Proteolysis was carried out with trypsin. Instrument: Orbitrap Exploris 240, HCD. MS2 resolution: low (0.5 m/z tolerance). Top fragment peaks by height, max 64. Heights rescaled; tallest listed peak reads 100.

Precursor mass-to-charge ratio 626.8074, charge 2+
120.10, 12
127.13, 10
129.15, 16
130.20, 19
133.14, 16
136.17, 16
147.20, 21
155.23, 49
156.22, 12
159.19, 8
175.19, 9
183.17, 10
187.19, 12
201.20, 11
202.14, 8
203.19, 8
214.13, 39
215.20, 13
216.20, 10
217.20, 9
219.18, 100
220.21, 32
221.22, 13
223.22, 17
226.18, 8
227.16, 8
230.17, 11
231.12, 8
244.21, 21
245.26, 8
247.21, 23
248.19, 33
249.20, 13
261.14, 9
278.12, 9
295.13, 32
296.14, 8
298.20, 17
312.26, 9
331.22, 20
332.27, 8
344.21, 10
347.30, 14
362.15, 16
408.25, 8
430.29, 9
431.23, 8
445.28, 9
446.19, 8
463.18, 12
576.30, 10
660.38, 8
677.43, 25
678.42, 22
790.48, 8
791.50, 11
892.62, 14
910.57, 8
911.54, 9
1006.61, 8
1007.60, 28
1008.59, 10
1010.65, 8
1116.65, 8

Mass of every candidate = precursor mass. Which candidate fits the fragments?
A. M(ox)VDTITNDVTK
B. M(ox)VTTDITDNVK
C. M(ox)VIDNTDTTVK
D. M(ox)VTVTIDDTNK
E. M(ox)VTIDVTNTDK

A fits best. The b and y ions that match come to 12 for A, 6 for B, 6 for C, 6 for D and 5 for E.

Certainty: 99%
Fragment assignments: 120.10 = a1, 129.15 = y1-H2O, 130.20 = y1-NH3, 147.20 = y1, 219.18 = a2, 230.17 = y2-H2O or b2-NH3, 247.21 = b2, 248.19 = y2, 344.21 = b3-H2O, 347.30 = y3, 362.15 = b3, 445.28 = b4-H2O or y4-NH3, 463.18 = b4, 576.30 = b5 or y5, 677.43 = y6 or b6, 790.48 = y7, 791.50 = b7, 1006.61 = y9